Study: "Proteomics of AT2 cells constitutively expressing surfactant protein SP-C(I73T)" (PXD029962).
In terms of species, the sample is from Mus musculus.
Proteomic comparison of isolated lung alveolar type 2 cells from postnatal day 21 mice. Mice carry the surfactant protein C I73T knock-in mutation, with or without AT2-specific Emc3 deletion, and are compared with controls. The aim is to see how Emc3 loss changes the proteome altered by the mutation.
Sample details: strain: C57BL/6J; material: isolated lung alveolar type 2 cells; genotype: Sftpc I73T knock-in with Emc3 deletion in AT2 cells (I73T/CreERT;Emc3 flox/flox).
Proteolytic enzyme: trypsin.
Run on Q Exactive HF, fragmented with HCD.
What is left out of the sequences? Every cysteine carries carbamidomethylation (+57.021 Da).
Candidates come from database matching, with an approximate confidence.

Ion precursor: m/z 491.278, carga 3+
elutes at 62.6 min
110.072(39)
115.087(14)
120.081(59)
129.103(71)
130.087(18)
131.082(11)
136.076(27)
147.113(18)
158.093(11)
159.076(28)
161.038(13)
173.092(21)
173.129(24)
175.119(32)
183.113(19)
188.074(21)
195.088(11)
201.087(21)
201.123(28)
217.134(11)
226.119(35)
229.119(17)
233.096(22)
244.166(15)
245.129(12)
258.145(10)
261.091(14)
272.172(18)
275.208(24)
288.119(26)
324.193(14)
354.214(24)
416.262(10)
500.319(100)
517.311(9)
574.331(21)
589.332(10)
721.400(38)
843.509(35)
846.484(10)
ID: LSAEVEPFVPQKK
How sure: probable, 90%
Not ruled out: none found
Modified residues: none | Calculated monoisotopic mass: 1470.8082 Da | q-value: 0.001 | Protein match: Selenocysteine insertion sequence-binding protein 2-like (Secisbp2l, Q6A098)
Interpreted peaks:
  120.081 immonium F
  129.103 y(1)-H2O
  130.087 y(1)-NH3
  147.113 y(1)
  173.129 a(2)
  183.113 b(2)-H2O
  201.123 b(2)
  244.166 a(3)
  275.208 y(2)
  288.119 SAE internal
  354.214 PQK internal
  500.319 y(4)
  843.509 y(7)
Probable second peptide in the scan: MEFGTAGLR/2 at m/z 491.25, with y(1) 175.119, b(2) 261.091, y(4) 416.262, y(5) 517.311, y(6) 574.331, y(7) 721.400